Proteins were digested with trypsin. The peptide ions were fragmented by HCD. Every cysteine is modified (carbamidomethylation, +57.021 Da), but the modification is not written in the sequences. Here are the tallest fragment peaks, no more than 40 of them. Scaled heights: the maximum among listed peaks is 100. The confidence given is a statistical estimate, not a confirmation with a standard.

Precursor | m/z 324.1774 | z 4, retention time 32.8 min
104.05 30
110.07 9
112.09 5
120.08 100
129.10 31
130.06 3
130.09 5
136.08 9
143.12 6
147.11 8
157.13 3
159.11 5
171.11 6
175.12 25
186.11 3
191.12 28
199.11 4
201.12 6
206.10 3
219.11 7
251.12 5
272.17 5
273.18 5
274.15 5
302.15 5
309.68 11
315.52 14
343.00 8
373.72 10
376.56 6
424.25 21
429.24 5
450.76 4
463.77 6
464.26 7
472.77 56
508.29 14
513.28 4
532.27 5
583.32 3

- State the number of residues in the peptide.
  The peptide is 10 residues long.

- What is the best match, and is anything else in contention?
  {"MFAPTKTWRR": "confident"}

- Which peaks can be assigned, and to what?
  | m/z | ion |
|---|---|
| 120.08 | imm F |
| 472.77 | y7^2 |
| 104.05 | imm M |
| 191.12 | internal FA-28 |
| 175.12 | y1 |
| 424.25 | y6^2 |
| 315.52 | y7^3 |
| 508.29 | y8^2 |
| 309.68 | y4^2 |
| 373.72 | y5^2 |
| 464.26 | y7-17^2 |
| 219.11 | internal FA |
| 463.77 | y7-18^2 |
| 171.11 | internal PT-28 |
| 251.12 | a2 |
| 112.09 | imm R-17 |
| 199.11 | internal PT |

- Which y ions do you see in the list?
  y1, y4, y5, y6, y7 and y8.